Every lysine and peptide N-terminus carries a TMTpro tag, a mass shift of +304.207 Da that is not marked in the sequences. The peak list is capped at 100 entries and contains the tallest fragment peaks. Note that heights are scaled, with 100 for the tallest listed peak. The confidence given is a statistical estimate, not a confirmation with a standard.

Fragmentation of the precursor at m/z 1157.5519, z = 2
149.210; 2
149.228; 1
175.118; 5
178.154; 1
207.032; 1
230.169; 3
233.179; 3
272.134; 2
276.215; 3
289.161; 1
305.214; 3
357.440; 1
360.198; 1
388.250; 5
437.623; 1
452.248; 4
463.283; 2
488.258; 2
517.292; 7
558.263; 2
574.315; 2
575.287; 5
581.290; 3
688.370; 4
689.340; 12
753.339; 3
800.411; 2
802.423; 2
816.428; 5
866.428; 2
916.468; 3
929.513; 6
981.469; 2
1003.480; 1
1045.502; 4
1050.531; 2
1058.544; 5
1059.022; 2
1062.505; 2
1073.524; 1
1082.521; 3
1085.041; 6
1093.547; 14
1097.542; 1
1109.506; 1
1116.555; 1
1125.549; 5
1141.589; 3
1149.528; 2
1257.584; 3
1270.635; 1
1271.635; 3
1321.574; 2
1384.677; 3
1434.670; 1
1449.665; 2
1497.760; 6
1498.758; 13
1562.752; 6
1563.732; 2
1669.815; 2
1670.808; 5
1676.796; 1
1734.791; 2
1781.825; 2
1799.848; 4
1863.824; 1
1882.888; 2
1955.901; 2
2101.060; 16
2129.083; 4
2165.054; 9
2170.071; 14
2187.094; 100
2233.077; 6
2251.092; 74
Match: M(+15.99)EGDLNEM(+15.99)EIQLSQANR
Reliability: fairly confident
Close rivals: none
Mods: oxidation on M1 and oxidation on M8 | Chemical formula: C87[13C]7H157N25[15N]2O36S2 | Theoretical neutral mass: 2313.0902 Da | Mass error: -0.4 ppm | Bonds covered: 14 of 16
Assignments: y1 = 175.118, y2-17 = 272.134, y2 = 289.161, tag ion = 305.214, y3 = 360.198, b1 = 452.248, y4 = 488.258, b2-64 = 517.292, y5-17 = 558.263, b3-64 = 574.315, y5 = 575.287, b2 = 581.290, y6 = 688.370, b4-64 = 689.340, b4 = 753.339, b5-64 = 802.423, y7 = 816.428, b5 = 866.428, b6-64 = 916.468, y8 = 929.513, b7-64 = 1045.502, b7 = 1109.506, precursor-64^2 = 1125.549, y10-64 = 1141.589, y11-64 = 1270.635, y12-64 = 1384.677, b10-64 = 1434.670, y13-64 = 1497.760, y15-64 = 1669.815, y14 = 1676.796

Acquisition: Biological source: Mus musculus. Sample details: strain: C57BL/6J; genotype: wild type; mixed in run: ages 6, 15, 24 and 30 months. Protease used: trypsin. MS/MS acquired on Orbitrap Fusion Lumos.